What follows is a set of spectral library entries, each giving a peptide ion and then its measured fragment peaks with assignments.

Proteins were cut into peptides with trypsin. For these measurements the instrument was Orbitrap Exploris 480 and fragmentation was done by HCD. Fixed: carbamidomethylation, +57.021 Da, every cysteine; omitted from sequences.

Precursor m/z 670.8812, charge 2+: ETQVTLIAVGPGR
1) (110.071 17)
2) (120.081 16)
3) (129.102 18)
4) (130.086 6)
5) (136.076 39)
6) (147.113 12)
7) (173.129 6)
8) (175.119 14) = y1
9) (183.113 7)
10) (185.092 7)
11) (185.165 95)
12) (193.097 9)
13) (195.076 9)
14) (199.180 6)
15) (200.139 8)
16) (201.123 22)
17) (202.082 13)
18) (213.087 10) = b2-H2O
19) (213.160 42)
20) (215.139 6)
21) (228.135 8) = int AVG
22) (230.114 11)
23) (233.092 6)
24) (278.114 21)
25) (297.120 7)
26) (300.192 7)
27) (305.182 7)
28) (323.135 19)
29) (341.146 32) = b3-H2O
30) (353.148 10)
31) (359.156 14) = b3
32) (369.189 7) = y4-NH3
33) (371.160 26)
34) (386.215 39) = y4
35) (484.244 42)
36) (485.283 20) = y5
37) (510.223 6)
38) (523.251 19)
39) (541.261 13) = b5-H2O
40) (556.320 54) = y6
41) (583.312 18)
42) (616.331 11)
43) (636.336 8)
44) (652.336 14)
45) (654.347 9) = b6-H2O
46) (680.327 16)
47) (729.415 7)
48) (782.488 39) = y8
49) (783.424 10)
50) (790.370 7)
51) (793.411 11)
52) (794.435 7)
53) (840.448 33)
54) (883.535 100) = y9
55) (903.453 7)
56) (909.470 9)
57) (927.481 31)
58) (982.604 35) = y10
59) (993.529 6)
60) (1041.523 11)
61) (1110.543 10)
62) (1110.666 7) = y11
63) (1111.538 16)
64) (1128.556 48)
Reliability: secure, 99%